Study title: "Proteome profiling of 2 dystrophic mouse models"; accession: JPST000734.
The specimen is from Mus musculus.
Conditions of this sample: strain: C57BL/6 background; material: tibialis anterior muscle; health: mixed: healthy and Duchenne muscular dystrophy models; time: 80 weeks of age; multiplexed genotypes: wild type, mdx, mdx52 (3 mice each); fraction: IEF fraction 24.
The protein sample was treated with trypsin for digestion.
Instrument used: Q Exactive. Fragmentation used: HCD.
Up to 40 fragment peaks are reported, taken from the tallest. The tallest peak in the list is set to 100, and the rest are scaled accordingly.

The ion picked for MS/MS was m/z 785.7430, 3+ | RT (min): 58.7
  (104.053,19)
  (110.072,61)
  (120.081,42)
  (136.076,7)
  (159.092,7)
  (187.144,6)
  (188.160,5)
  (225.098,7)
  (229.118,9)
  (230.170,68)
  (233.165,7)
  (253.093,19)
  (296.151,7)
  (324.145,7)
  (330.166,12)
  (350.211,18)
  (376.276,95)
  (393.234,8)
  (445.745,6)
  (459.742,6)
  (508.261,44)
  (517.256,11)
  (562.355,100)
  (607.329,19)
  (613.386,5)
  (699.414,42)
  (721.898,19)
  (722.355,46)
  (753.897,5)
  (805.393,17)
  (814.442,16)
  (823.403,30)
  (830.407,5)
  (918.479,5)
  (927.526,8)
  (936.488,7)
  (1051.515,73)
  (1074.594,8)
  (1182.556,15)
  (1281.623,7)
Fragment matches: 376.276 [y1], 562.355 [y2], 699.414 [y3], 350.211 [y3²⁺], 814.442 [y4], 927.526 [y5], 1074.594 [y6], 393.234 [b1], 508.261 [b2], 607.329 [b3], 722.355 [b4], 823.403 [b5], 936.488 [b6], 1051.515 [b7], 1182.556 [b8], 1281.623 [b9], 805.393 [b5-H2O], 918.479 [b6-H2O], 225.098 [DH-CO internal], 229.118 [LD internal], 253.093 [DH internal], 296.151 [HW-CO internal], 324.145 [HW internal], 330.166 [DTL internal], 104.053 [imm(M)], 110.072 [imm(H)], 120.081 [imm(F)], 136.076 [imm(Y)], 159.092 [imm(W)], 230.170 [whole tag]
Candidate: (tmt)-YDVDTLDMVFLDHWK(tmt)
Probability correct: 0.99
Molecular formula: C104[13C]8H165N21[15N]2O30S | Monoisotopic mass: 2354.2023 Da | Mass error: +2.1 ppm | Share of listed intensity explained: 92% | Species: Mus musculus | Neutral mass: 2354.207 Da | Stretches of unproven order: none